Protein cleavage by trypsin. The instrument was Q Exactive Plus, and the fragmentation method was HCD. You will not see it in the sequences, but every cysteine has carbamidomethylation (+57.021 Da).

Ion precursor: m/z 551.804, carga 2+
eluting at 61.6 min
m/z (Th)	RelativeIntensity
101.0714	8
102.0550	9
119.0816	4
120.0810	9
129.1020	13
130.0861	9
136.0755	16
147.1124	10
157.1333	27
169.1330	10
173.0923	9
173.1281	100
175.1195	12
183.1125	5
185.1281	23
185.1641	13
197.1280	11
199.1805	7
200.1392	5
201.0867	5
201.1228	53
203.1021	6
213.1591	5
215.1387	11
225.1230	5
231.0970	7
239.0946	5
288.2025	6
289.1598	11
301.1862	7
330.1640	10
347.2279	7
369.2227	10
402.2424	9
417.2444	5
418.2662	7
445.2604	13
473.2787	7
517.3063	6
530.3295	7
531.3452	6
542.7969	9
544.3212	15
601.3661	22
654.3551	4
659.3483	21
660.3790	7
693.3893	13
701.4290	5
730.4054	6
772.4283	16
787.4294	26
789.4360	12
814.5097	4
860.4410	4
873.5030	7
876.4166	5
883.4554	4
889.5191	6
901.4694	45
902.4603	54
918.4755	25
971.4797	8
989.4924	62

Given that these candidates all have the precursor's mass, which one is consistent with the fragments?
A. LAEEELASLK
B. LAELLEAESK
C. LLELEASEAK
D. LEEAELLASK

A fits best. b and y ions matched to peaks: 7 for A, 4 for B, 2 for C and 3 for D.

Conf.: highly likely
Fragment matches: 147.1124 = y1+; 347.2279 = y3+; 418.2662 = y4+; 531.3452 = y5+; 789.4360 = y7+; 918.4755 = y8+; 185.1281 = b2+; 129.1020 = y1-H2O+; 130.0861 = y1-NH3+; 157.1333 = a2+; 542.7969 = prec-H2O++; 102.0550 = imm(E)
Likely co-fragmented peptide: TVELDAALGGR, charge 2, m/z 551.30; its peaks: 175.1195 = y1+; 201.1228 = b2+; 289.1598 = y3+; 330.1640 = b3+; 402.2424 = y4+; 473.2787 = y5+; 544.3212 = y6+; 659.3483 = y7+; 772.4283 = y8+; 901.4694 = y9+